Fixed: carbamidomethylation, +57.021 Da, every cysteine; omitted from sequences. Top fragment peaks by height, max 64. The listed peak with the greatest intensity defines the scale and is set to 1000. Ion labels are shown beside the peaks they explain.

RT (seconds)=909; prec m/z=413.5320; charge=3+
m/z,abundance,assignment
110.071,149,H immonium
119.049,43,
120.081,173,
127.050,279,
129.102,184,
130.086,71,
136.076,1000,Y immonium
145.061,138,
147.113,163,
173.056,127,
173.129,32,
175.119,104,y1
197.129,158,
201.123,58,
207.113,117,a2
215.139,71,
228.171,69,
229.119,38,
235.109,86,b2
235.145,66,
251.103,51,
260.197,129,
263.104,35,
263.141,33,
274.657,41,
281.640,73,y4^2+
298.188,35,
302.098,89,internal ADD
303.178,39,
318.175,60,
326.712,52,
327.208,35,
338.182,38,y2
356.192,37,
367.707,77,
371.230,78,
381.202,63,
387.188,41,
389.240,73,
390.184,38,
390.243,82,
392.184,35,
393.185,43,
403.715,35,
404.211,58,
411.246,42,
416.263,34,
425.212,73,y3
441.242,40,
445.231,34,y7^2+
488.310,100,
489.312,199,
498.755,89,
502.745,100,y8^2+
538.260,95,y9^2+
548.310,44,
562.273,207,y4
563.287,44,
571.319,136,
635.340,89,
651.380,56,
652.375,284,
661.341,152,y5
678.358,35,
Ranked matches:
* YADDIVHSYR | confident, 99%
Modifications: none
Chemical formula: C55H79N15O18
Monoisotopic mass: 1237.5728 Da
Backbone bonds with an ion: 8 of 9
Precursor neutral mass: 1237.574 Da

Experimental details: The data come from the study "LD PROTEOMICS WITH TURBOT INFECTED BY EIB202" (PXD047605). In terms of species, the sample is from Scophthalmus maximus. The sample: material: liver lipid droplets; time: 48 hours post-injection; treatment: PBS injection (control). Digestion: trypsin. For these measurements the instrument was Q Exactive HF and fragmentation was done by HCD.